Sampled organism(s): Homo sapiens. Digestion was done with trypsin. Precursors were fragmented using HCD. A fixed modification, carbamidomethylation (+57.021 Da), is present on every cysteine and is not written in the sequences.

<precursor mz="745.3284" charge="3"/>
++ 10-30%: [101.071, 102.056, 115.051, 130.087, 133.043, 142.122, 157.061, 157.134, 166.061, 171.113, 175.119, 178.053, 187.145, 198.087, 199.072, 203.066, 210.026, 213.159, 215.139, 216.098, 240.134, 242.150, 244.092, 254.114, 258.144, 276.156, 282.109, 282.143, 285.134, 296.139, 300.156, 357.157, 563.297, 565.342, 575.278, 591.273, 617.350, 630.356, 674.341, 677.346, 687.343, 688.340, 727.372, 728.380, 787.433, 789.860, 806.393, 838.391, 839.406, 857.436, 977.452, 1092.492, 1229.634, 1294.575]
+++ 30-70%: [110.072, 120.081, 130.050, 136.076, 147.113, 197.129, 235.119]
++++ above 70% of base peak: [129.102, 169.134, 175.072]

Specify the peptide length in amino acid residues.
Its length is 20 residues.

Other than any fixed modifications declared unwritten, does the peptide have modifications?
Yes, namely deamidation on N11.

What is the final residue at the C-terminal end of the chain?
Lysine, K.

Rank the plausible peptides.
{"DSPVCPHFTTN(+0.98)GNENSSIEK": 0.99}

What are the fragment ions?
{"y1": 147.113, "y2": 276.156, "y5": 563.297, "y6": 677.346, "y7": 806.393, "y9": 977.452, "y10": 1092.492, "y12": 1294.575, "y14++": 789.860, "y15++": 838.391, "b2": 203.066, "y1-H2O": 129.102, "y1-NH3": 130.087, "y2-H2O": 258.144, "b3-H2O": 282.109, "a2": 175.072, "int. PVC": 357.157, "int. PVCPH": 591.273, "imm. E": 102.056, "imm. H": 110.072, "imm. F": 120.081, "imm. C(cam)": 133.043}